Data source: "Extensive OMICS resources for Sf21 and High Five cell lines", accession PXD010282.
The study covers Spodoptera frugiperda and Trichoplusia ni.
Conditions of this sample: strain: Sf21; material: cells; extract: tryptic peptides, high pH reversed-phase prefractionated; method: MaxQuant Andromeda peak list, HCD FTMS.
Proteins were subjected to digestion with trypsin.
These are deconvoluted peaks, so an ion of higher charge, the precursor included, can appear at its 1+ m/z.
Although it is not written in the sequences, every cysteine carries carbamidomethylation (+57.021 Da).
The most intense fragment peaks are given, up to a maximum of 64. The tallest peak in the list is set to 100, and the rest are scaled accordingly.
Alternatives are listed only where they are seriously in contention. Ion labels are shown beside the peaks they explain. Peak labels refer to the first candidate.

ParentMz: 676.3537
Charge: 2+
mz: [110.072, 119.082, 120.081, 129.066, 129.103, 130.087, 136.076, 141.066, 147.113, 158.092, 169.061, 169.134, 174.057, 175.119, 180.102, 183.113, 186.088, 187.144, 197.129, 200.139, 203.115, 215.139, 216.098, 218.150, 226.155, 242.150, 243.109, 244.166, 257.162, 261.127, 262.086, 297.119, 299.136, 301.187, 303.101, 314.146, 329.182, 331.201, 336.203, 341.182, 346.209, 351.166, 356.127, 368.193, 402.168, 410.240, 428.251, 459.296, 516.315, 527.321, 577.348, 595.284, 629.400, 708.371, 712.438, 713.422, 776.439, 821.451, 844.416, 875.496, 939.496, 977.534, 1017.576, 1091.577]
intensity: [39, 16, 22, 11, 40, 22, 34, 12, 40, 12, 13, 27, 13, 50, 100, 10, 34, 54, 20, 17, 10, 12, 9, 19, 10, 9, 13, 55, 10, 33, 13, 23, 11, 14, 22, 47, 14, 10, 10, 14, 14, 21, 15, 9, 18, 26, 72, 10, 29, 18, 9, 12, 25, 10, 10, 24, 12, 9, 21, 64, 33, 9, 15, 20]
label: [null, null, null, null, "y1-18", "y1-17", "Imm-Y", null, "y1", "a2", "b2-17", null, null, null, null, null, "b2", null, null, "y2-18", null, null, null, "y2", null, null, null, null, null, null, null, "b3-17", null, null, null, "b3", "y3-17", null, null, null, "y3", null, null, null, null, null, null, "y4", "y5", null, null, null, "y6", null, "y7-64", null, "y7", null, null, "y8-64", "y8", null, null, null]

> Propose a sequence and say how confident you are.
ANQVYM[+15.9949]LGLQAK
Reliability: 99%

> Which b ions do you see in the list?
b2 and b3.

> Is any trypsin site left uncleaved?
No missed cleavages.

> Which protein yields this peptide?
SFRICE_002289 (SFRICE_002289, A0A2H1WPJ2, Spodoptera frugiperda), residues 154 to 165 (other genes whose proteins hold it: 2).

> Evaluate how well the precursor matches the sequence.
Error -2.8 ppm vs. calculated m/z 676.3556.